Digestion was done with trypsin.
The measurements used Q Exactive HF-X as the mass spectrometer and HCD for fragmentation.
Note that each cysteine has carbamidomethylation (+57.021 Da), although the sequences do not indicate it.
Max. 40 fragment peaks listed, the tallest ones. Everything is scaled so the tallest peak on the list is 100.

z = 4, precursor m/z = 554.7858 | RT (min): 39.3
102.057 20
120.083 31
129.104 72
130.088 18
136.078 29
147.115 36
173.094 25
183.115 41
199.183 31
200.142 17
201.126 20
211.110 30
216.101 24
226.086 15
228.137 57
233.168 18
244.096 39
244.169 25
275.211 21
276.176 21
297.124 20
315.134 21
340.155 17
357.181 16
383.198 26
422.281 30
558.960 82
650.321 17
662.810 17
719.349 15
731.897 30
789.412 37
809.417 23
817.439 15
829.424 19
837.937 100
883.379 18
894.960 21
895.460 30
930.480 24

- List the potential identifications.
  LNEANPDELRAEDNNVFKK
Probability: 0.99

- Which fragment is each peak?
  {"147.12": "y1+", "275.21": "y2+", "422.28": "y3+", "731.90": "y12++", "789.41": "y13++", "837.94": "y14++", "558.96": "y14+++", "894.96": "y15++", "930.48": "y16++", "228.14": "b2+", "357.18": "b3+", "129.10": "y1-H2O+", "130.09": "y1-NH3+", "829.42": "y14-NH3++", "211.11": "b2-NH3+", "340.16": "b3-NH3+", "200.14": "a2+", "216.10": "internal NE-CO", "226.09": "internal NE-H2O", "244.10": "internal NE", "276.18": "internal FK", "297.12": "internal NEA-H2O", "315.13": "internal NEA", "102.06": "immonium E", "120.08": "immonium F", "895.46": "y15++ M+1"}

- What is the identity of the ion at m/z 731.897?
  The identity of the m/z 731.897 peak is y12++: the last 12 residues (ELRAEDNNVFKK), charge 2+.

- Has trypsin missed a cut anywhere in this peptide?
  The chain stayed uncut after R10 and K18, which makes 2.

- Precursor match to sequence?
  The calculated value is m/z 554.7790, and the resulting error is +12.2 ppm.